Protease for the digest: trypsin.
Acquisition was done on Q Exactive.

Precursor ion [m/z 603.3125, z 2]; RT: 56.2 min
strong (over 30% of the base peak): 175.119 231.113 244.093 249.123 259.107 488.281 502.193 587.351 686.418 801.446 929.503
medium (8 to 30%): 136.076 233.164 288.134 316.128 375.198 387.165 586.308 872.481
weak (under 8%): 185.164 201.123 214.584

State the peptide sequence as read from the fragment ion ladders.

The precursor, m/z 603.3125 with charge state 2+, has neutral mass 1204.610 Da.

y ions read from the C-terminal end; the starting point is water plus a proton (19.018):
y1 175.119: +156.101 = R
y3 375.198: +200.079 = possibly A + E, or C + P (order not shown)
y4 488.281: +113.083 = L/I
y5 587.351: +99.070 = V
y6 686.418: +99.067 = V
y7 801.446: +115.028 = D
y8 872.481: +71.035 = A
y9 929.503: +57.022 = G
Going from the last y ion to the whole peptide (MH+): 276.11 = possibly E + F (order not shown)

Partial sequence: (276.11 Da)GADVVL(200.079 Da)R. Each L may be isoleucine.

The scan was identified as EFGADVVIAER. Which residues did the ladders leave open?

276.11: EF, 276.111 by calculation
200.079: AE, 200.080 by calculation
Peptide mass: 1204.609 Da (calculated).

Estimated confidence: secure
Peak assignments:
175.119 y1
244.093 int GAD
249.123 a2
259.107 b2-H2O
316.128 b3-H2O
375.198 y3
387.165 b4-H2O
488.281 y4
502.193 b5-H2O
587.351 y5
686.418 y6
801.446 y7
872.481 y8
929.503 y9